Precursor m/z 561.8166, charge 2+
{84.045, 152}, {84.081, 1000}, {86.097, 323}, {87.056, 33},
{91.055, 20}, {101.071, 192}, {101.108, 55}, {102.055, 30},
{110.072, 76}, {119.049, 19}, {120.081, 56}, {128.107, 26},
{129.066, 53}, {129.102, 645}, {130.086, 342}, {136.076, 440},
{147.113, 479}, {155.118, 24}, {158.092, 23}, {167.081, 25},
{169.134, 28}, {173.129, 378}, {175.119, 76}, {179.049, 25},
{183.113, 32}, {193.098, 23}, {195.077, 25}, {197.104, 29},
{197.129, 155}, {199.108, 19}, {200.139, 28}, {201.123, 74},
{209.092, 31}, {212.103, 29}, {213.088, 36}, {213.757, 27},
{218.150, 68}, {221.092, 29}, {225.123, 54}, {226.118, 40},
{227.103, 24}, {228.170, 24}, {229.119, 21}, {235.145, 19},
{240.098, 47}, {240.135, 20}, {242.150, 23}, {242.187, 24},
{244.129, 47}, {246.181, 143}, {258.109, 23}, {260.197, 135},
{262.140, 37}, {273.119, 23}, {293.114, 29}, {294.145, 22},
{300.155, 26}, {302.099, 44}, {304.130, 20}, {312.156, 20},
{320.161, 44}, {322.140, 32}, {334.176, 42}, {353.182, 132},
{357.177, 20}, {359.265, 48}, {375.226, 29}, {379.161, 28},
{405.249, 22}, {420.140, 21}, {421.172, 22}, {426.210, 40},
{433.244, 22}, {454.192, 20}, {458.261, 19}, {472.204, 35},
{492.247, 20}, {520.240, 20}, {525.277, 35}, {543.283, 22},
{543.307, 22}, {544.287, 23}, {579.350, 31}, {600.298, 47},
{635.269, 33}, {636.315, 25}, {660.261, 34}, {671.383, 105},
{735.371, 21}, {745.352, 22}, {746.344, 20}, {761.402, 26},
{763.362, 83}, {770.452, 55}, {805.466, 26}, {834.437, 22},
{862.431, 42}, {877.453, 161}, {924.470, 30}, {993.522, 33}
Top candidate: KDGELGYVLK as its M+1 isotope (high, 90%)
Mods: none
Elemental formula: C51H84N12O16
Theoretical neutral mass: 1120.6128 Da
Matched intensity: 58%
Observed mass: 1121.619 Da (M+1 peak)
Fragment ions: 147.113 y1+, 260.197 y2+, 359.265 y3+, 579.350 y5+, 993.522 y9+, 244.129 b2+, 543.283 b5+, 600.298 b6+, 763.362 b7+, 862.431 b8+, 129.102 y1-H2O+, 130.086 y1-NH3+, 242.187 y2-H2O+, 226.118 b2-H2O+, 227.103 b2-NH3+, 745.352 b7-H2O+, 101.108 a1+, 735.371 a7+, 834.437 a8+, 300.155 int GEL, 302.099 int DGE, 320.161 int GYV, 334.176 int LGY, 357.177 int GELG, 433.244 int LGYV, 84.045 imm E-H2O, 84.081 imm K-NH3, 86.097 imm L/I, 102.055 imm E, 136.076 imm Y, 544.287 b5+ iso1
Probable second peptide in the scan: [Gln->pyro-Glu]-QIQVGRPDVK (2+, m/z 561.82): 225.123 b2+, 246.181 y2+, 353.182 b3+, 458.261 y4+, 671.383 y6+, 770.452 y7+, 877.453 b8+

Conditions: Taxonomy: Staphylococcus aureus. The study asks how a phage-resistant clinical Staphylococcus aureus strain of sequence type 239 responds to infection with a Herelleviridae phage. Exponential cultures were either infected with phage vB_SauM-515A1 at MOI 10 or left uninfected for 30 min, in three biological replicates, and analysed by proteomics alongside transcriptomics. The sample: strain: SA191REV (sequence type 239); material: cells; medium: LB. Cleavage enzyme: trypsin. The mass spectrometer used for acquisition was Q Exactive HF.